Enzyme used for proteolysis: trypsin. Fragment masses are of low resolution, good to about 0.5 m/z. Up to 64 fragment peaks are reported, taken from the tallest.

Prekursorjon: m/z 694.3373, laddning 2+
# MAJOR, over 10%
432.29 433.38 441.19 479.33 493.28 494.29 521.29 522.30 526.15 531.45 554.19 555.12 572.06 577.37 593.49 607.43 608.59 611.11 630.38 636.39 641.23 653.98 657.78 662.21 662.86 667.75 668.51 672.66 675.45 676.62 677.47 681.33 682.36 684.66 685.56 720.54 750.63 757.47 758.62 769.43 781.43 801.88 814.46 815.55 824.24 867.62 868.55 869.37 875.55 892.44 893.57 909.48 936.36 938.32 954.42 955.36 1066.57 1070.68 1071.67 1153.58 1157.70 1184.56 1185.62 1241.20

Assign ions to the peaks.
parent-H2O++: 685.56
y6: 720.54
y4: 479.33
b4-H2O: 432.29
y5: 607.43
y8: 938.32
y7: 867.62
b10: 1184.56
b7: 781.43
y9: 1066.57
y10: 1153.58
b5: 521.29
y5 iso1: 608.59
y7 iso1: 868.55
b8: 909.48
b10 iso1: 1185.62
b4-H2O iso1: 433.38
b8-NH3: 892.44
y10++: 577.37
a5: 493.28

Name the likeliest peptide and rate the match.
{"M(ox)SSQAFLQFQGK": "99%"}

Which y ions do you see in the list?
y4, y5, y6, y7, y8, y9 and y10.

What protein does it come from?
Ral GTPase-activating protein subunit alpha-1 (Ralgapa1, Q6GYP7, Mus musculus), residues 595 to 606 (other genes whose proteins hold it: 2).